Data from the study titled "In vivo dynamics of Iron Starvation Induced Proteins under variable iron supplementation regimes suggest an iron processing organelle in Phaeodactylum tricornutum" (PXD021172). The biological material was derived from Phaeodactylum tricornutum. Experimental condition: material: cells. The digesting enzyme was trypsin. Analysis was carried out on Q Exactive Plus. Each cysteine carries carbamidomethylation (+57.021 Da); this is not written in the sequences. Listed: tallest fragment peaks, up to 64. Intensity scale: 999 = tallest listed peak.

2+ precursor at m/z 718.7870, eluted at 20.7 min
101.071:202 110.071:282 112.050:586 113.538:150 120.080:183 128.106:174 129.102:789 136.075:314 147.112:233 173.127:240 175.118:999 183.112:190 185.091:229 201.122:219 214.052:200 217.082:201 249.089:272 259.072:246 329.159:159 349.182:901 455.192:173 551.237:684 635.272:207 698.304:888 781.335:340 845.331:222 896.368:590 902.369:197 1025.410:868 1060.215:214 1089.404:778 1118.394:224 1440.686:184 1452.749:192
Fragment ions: 120.08 = Imm-F, 173.13 = a2, 175.12 = y1, 183.11 = b2-H2O, 201.12 = b2, 249.09 = int(TM[Oxidation]), 349.18 = y3, 551.24 = y5, 698.30 = y6, 845.33 = y7, 896.37 = y8-CH4SO, 1025.41 = y9-CH4SO, 1089.40 = y9
Call: VTM[Oxidation]EDM[Oxidation]FSDSSR
Confidence: 0.99
Alternatives: n/a
Modifications: oxidation on M3 and oxidation on M6 | Calculated mass: 1435.5595 Da | Precursor error: -0.1 ppm | Share of listed intensity explained: 56% | Source protein: Uncharacterized protein (PTTT1_LOCUS46718, A0A8J9TLJ4) | Position in protein: 114-125 | Observed mass: 1435.559 Da | Order not shown by the fragments: V1-T2, E4-D5, S8-D9